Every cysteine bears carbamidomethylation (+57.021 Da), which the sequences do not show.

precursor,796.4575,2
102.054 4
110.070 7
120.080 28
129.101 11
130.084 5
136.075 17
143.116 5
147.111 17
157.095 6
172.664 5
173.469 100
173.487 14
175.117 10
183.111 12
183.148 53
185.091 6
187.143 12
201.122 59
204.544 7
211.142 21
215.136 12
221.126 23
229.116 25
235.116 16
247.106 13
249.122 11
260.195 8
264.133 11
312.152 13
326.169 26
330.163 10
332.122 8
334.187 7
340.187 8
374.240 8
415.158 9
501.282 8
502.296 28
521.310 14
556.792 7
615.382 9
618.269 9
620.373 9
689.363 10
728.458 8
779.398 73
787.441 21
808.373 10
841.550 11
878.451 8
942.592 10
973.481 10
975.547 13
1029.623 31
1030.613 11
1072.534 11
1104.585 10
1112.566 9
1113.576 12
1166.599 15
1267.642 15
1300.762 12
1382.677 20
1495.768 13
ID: QYGTLSTLLLGIGQK
Reliability: confident, 99%
Modified residues: none; Monoisotopic mass: 1590.8981 Da; Intensity explained: 20%; Backbone bonds with an ion: 8 of 14; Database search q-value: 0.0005; Precursor neutral mass: 1590.900 Da; Order not shown by the fragments: Q1-Y2, G3-L5, G11-Q14
Annotation: {"y10": 1029.62, "y5": 502.30, "precursor-H2O++": 787.44, "y1": 147.11, "imm. Y": 136.08, "y13": 1300.76, "a2": 264.13, "y8": 841.55, "y1-H2O": 129.10, "y9": 942.59, "y6": 615.38, "y7": 728.46, "b3-NH3": 332.12, "y1-NH3": 130.08}

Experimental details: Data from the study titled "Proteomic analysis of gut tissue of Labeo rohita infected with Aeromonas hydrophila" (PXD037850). The sample was prepared from Labeo rohita. The sample: material: intestine tissue; treatment: vehicle (PBS injection); time: 48 hours post infection. Proteins were subjected to digestion with trypsin. Instrument: Orbitrap Fusion (fragmentation by HCD).